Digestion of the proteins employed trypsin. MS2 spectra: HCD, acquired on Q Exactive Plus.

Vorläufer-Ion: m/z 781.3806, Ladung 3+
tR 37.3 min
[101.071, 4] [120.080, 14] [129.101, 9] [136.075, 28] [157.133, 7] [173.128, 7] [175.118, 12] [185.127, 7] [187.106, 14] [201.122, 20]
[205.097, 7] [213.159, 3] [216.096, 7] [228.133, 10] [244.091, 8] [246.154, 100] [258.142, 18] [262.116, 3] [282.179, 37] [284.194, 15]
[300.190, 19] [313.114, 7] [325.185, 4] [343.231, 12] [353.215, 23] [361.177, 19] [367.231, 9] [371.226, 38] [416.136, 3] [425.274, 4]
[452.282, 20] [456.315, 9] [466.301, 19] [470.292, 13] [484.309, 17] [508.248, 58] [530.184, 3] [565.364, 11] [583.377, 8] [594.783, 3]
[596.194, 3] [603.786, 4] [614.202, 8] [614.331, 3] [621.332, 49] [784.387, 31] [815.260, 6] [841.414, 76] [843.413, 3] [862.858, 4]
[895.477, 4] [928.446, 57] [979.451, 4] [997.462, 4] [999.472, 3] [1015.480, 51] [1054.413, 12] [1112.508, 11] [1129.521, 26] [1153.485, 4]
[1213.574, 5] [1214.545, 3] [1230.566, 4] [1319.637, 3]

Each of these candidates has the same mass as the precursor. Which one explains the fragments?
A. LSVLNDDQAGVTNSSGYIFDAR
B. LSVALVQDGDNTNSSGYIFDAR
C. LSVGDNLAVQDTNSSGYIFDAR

(B)
The number of matched b and y ions is 13 for A, 16 for B and 13 for C.

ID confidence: 0.99
Ions assigned: [(101.071, "Imm-Q"), (120.080, "Imm-F"), (136.075, "Imm-Y"), (157.133, "AL-CO internal"), (173.128, "a_2"), (175.118, "y_1"), (185.127, "AL internal"), (187.106, "SV internal"), (201.122, "b_2"), (213.159, "LV internal"), (216.096, "NT internal"), (228.133, "VQ internal"), (244.091, "QD internal"), (246.154, "y_2"), (258.142, "SVA internal"), (282.179, "b_3-H2O"), (284.194, "VAL internal"), (300.190, "b_3"), (343.231, "a_4"), (353.215, "b_4-H2O"), (361.177, "y_3"), (371.226, "b_4"), (416.136, "QDGD internal"), (456.315, "a_5"), (466.301, "b_5-H2O"), (484.309, "b_5"), (508.248, "y_4"), (565.364, "b_6-H2O"), (583.377, "b_6"), (621.332, "y_5"), (784.387, "y_6"), (841.414, "y_7"), (928.446, "y_8"), (997.462, "y_9-H2O"), (1015.480, "y_9"), (1129.521, "y_10"), (1230.566, "y_11")]